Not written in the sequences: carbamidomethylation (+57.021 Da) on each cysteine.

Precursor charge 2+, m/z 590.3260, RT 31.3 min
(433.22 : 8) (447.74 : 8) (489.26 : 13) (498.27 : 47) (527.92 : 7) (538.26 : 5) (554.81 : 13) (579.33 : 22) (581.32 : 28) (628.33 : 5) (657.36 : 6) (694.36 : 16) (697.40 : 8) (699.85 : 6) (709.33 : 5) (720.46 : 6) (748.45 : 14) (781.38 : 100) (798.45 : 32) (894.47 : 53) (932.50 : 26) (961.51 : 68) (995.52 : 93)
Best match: ALTLSDFEKR (confidence 99%)
Calculated mass: 1178.6295 Da
Explained intensity: 67%
Bond coverage: 6 of 9
Precursor neutral mass: 1178.637 Da
Order not fixed by the main ion series: F7-R10
What each peak is:
(433.22 : 8) [none] (447.74 : 8) [y_7++] (489.26 : 13) [y_8-H2O++] (498.27 : 47) [y_8++] (527.92 : 7) [none] (538.26 : 5) [none] (554.81 : 13) [y_9++] (579.33 : 22) [y_4] (581.32 : 28) [precursor-H2O++] (628.33 : 5) [none] (657.36 : 6) [none] (694.36 : 16) [y_5] (697.40 : 8) [none] (699.85 : 6) [none] (709.33 : 5) [none] (720.46 : 6) [none] (748.45 : 14) [none] (781.38 : 100) [y_6] (798.45 : 32) [none] (894.47 : 53) [y_7] (932.50 : 26) [none] (961.51 : 68) [none] (995.52 : 93) [y_8]

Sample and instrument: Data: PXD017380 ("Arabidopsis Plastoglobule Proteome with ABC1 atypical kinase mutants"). The sample was prepared from Arabidopsis thaliana. Experimental condition: strain: Col-0; time: 2.5 weeks growth; medium: soil, 16 hour photoperiod. Digestion was done with trypsin. Tandem mass spectra were obtained on Q Exactive.